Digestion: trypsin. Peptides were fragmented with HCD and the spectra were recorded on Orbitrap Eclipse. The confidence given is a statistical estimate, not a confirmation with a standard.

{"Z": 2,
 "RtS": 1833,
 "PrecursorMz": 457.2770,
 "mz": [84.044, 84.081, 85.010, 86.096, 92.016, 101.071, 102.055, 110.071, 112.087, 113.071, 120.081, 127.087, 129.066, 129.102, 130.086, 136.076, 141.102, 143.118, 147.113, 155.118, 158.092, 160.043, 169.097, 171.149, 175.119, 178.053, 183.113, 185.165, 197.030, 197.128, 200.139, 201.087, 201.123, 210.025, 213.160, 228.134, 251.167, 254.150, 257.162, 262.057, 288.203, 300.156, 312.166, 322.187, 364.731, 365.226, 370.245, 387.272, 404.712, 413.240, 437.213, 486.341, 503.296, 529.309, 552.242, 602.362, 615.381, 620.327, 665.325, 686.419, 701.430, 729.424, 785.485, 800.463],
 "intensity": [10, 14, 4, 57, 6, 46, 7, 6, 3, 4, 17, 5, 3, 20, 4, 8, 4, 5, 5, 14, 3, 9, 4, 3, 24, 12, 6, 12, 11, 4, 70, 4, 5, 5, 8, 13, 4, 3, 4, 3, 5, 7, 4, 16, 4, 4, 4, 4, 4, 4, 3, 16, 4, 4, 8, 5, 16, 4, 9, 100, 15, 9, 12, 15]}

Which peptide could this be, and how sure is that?
(+57.02)-AVAEVLVR (probable, 85%); or something else (unlikely, 15%)

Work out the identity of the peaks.
immonium E-H2O at 84.044 | immonium L/I at 86.096 | a1 at 101.071 | immonium E at 102.055 | immonium R-NH3 at 112.087 | b1 at 129.066 | y1-NH3 at 158.092 | y1 at 175.119 | int VL-CO at 185.165 | a2 at 200.139 | int AE at 201.087 | int VL at 213.160 | b2 at 228.134 | y2-NH3 at 257.162 | int VAE at 300.156 | y3-NH3 at 370.245 | y3 at 387.272 | int AEVL at 413.240 | y4 at 486.341 | y5 at 615.381 | y6 at 686.419 | y7 at 785.485

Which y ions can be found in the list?
y1, y3, y4, y5, y6 and y7.

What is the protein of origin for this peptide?
Endophilin-A2 (Sh3gl1, Q62419), residues 46 to 53.